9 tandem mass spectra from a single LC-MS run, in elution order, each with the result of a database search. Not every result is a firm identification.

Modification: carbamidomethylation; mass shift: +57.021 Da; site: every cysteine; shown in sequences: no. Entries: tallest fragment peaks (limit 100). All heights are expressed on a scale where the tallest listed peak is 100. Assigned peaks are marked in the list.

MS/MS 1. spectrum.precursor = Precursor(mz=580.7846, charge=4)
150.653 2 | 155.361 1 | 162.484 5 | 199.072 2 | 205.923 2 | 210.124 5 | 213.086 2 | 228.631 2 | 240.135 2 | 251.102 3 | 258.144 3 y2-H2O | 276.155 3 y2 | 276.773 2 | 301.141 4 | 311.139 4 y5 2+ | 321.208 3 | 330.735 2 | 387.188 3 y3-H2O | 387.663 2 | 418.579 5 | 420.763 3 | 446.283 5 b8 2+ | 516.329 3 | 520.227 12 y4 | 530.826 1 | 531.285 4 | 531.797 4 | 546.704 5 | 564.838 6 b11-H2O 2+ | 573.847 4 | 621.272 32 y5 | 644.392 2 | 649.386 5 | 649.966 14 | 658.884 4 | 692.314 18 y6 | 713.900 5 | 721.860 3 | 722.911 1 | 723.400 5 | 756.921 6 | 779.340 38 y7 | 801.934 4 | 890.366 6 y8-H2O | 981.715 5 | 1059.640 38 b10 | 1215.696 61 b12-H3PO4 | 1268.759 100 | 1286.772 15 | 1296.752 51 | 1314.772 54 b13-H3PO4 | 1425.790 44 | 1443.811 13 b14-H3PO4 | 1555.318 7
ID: IARPIRPSPASS[+79.9663]VESATDEEK - less likely / IARPIRPS[+79.9663]PASSVESATDEEK - less likely / IARPIRPSPAS[+79.9663]SVESATDEEK - less likely

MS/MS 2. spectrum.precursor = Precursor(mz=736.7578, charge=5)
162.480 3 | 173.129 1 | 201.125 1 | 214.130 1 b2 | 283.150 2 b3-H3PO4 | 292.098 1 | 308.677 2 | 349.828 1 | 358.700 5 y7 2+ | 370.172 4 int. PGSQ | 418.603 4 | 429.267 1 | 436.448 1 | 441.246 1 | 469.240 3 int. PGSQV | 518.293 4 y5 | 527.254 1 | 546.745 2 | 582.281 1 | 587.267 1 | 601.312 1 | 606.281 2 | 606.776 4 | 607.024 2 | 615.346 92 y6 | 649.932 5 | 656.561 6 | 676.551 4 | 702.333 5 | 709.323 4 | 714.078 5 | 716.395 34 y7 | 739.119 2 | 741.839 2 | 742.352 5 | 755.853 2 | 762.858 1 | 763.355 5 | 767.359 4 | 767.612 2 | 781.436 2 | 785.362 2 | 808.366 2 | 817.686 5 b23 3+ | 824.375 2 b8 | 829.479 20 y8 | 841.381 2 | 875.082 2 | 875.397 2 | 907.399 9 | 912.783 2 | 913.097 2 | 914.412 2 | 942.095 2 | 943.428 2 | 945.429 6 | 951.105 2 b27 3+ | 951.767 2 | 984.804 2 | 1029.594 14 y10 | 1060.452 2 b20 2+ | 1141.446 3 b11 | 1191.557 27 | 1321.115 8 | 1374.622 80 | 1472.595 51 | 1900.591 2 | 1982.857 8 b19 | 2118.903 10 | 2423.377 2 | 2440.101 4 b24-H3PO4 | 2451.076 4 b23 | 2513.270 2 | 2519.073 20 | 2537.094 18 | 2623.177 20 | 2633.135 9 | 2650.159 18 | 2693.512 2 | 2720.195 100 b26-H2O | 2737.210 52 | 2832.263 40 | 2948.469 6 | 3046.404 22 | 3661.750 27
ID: RGS[+79.9663]GVTVSSDDHQTSPGPHHPPHSLSLLTPGSQVK - about even / RGSGVT[+79.9663]VSSDDHQTSPGPHHPPHSLSLLTPGSQVK - less likely / RGSGVTVS[+79.9663]SDDHQTSPGPHHPPHSLSLLTPGSQVK - less likely
From protein: TSC22 domain family protein 1 (LOC113081966, A0A6P6NKY8)

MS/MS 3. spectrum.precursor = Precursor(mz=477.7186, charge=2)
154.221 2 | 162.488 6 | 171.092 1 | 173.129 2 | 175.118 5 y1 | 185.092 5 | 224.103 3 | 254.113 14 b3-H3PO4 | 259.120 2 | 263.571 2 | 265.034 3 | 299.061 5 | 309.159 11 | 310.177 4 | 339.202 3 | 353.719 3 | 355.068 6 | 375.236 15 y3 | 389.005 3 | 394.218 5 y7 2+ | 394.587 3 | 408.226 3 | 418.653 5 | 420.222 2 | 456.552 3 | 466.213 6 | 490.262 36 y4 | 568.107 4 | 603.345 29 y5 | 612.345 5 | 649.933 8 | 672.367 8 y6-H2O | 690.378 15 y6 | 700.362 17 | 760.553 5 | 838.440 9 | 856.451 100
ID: S[+79.9663]PSIDSIR - almost certain
Bonds covered: 6 of 7

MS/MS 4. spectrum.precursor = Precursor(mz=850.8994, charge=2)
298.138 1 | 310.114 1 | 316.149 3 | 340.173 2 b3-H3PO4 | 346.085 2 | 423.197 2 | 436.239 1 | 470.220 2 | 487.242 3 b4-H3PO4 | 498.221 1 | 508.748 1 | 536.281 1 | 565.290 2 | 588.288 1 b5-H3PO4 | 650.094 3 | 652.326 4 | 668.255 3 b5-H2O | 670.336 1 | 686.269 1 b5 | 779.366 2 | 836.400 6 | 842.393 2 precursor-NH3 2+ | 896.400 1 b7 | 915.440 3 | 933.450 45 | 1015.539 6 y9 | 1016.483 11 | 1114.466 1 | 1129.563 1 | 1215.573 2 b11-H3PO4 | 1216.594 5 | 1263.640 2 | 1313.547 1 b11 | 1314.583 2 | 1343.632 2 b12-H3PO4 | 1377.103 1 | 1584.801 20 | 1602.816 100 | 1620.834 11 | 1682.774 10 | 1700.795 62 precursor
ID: RNS[+79.9663]FTPLSSQDQIK - highly likely
Bonds covered: 3 of 13

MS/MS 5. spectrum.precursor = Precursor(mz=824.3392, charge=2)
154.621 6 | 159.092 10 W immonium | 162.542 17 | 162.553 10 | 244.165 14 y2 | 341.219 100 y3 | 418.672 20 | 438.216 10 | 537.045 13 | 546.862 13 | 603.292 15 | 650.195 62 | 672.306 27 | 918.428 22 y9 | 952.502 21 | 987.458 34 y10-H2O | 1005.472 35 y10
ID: TSTS[+79.9663]WSSCVSGSPPK - less likely / TS[+79.9663]TSWSSCVSGSPPK - less likely / T[+79.9663]STSWSSCVSGSPPK - less likely / TST[+79.9663]SWSSCVSGSPPK - less likely

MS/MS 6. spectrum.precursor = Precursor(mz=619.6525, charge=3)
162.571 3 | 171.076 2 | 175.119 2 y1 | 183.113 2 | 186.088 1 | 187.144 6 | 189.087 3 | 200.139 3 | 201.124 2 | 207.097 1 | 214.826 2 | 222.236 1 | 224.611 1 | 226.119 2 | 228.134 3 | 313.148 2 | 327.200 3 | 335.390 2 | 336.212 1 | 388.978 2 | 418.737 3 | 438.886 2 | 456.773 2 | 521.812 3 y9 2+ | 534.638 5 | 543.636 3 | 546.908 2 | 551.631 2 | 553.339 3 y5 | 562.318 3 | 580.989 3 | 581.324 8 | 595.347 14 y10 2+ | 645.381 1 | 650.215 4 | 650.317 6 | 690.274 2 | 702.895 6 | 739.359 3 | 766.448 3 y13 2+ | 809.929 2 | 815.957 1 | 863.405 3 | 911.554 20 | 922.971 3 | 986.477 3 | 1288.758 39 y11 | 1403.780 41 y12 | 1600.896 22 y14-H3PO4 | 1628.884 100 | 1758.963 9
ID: ASS[+79.9663]KDVFYVARPPLAR - about even / AS[+79.9663]SKDVFYVARPPLAR - about even
From protein: Ras/Rap GTPase-activating protein SynGAP-like isoform X1 (LOC113115736, A0A6P6R0F4)

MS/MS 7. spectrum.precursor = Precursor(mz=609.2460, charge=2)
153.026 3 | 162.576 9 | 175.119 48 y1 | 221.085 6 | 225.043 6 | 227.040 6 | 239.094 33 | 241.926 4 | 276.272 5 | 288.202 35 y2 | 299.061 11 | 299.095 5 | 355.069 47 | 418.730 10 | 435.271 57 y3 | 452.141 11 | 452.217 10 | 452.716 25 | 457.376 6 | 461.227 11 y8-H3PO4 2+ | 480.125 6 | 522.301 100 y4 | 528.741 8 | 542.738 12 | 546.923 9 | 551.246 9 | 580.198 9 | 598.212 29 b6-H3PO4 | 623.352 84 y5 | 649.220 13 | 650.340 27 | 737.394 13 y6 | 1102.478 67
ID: [-17.0265]-QSDS[+79.9663]NTSFLR - more likely than not / [-17.0265]-QS[+79.9663]DSNTSFLR - less likely

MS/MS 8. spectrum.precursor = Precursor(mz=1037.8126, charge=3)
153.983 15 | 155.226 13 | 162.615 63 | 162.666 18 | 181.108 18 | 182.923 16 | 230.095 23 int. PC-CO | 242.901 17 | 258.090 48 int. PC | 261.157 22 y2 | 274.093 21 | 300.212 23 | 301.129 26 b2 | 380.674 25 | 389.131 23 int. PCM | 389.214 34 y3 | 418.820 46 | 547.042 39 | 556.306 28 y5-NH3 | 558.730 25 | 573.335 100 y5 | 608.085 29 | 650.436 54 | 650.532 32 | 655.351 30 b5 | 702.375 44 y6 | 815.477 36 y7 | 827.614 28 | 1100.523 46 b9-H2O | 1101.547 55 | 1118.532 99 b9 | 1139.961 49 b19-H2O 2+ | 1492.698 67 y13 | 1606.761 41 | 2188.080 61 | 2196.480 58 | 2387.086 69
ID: YHIQICTTTPCMLCDSDSILEAIQNK - about even / YHLQICTTTPCMLCDSDSILEAIQNK - about even

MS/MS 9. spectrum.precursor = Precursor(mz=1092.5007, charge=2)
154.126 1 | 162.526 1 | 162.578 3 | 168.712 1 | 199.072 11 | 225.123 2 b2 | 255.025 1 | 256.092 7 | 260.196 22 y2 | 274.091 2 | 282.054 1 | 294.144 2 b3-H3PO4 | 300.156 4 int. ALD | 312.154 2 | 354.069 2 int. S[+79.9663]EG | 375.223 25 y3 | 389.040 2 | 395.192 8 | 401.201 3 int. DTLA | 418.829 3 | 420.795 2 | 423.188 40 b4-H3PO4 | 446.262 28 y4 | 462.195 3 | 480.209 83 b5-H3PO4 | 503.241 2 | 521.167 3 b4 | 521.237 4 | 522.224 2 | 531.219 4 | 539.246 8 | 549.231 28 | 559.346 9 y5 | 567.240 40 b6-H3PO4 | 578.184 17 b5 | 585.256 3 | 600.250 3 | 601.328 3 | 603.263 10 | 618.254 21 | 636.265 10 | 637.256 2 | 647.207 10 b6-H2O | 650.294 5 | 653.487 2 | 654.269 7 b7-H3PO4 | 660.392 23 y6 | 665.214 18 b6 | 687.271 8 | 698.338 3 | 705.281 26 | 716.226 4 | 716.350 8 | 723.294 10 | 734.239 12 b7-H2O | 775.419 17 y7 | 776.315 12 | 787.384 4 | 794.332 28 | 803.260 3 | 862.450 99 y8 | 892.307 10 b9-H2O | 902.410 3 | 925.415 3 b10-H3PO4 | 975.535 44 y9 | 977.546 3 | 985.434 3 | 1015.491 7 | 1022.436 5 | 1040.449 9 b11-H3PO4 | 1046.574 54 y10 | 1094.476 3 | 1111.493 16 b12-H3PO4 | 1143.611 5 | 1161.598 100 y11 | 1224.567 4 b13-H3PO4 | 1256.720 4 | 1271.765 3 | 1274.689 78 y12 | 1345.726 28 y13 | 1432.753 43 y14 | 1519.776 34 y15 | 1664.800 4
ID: [-17.0265]-QLS[+79.9663]EGSSSALDALSDTLADIK - almost certain
Bonds covered: 17 of 20
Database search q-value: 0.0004
From protein: Calpastatin (cast, A0A6P6J172)

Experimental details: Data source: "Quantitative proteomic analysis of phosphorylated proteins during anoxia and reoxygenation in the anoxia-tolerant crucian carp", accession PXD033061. Organism of origin: Carassius carassius. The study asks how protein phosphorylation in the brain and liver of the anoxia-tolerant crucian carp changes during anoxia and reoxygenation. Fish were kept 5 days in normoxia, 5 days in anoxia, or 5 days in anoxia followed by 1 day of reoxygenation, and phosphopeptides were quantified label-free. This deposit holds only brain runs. Proteins were digested with trypsin. Run on Q Exactive.